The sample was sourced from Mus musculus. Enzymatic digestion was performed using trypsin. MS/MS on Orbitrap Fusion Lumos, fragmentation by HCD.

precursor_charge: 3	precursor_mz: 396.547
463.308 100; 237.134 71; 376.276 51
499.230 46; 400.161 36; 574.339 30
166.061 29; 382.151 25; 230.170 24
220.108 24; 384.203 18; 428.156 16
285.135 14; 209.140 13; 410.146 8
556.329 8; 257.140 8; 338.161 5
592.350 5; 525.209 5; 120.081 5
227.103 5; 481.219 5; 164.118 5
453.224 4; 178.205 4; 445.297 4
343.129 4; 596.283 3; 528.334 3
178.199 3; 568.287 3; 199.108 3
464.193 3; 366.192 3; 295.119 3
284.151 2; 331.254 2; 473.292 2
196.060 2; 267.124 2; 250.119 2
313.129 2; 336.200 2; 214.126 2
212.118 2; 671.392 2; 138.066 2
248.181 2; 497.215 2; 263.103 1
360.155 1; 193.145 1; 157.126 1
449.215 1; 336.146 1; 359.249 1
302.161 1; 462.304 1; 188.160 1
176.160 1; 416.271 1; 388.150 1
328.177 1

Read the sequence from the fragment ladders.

Converting the precursor at m/z 396.547 (3+) to neutral mass gives 1186.619 Da.

Take water plus a proton (19.018) as the start and read the y series from the C-terminus:
y1 376.276: +357.258 = K(+229.16)
y2 463.308: +87.032 = S
y3 592.350: +129.042 = E
MH+ minus the last y ion: 595.28 = a gap of unknown composition

b ladder, starting at 1.007 for a proton, read from the N-terminus:
b2 237.134: +236.127 = perhaps H + V (order unknown)
b3 384.203: +147.069 = F
b4 499.230: +115.027 = D
b5 596.283: +97.053 = P
Remaining mass between the last b ion and MH+ - H2O: 573.33 = a gap of unknown composition

Result: {236.127}FDPESK(+229.16), incomplete where a mass is shown.

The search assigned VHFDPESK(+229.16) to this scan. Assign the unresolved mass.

Gap 236.127 -> VH (236.127)
Its calculated mass is 1186.619 Da, and the precursor gives 1186.619.

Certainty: 0.99
Peak assignments: 376.276: y1, 463.308: y2, 592.350: y3, 237.134: b2, 384.203: b3, 499.230: b4, 250.119: b4^2, 596.283: b5, 359.249: y1-NH3, 445.297: y2-H2O, 574.339: y3-H2O, 671.392: y4-H2O, 336.200: y4-H2O^2, 366.192: b3-H2O, 481.219: b4-H2O, 209.140: a2, 568.287: a5, 199.108: internal-PE-CO, 227.103: internal-PE, 257.140: internal-HF-CO, 263.103: internal-FD, 285.135: internal-HF, 360.155: internal-FDP, 400.161: internal-HFD, 497.215: internal-HFDP, 120.081: Imm-F, 230.170: tag ion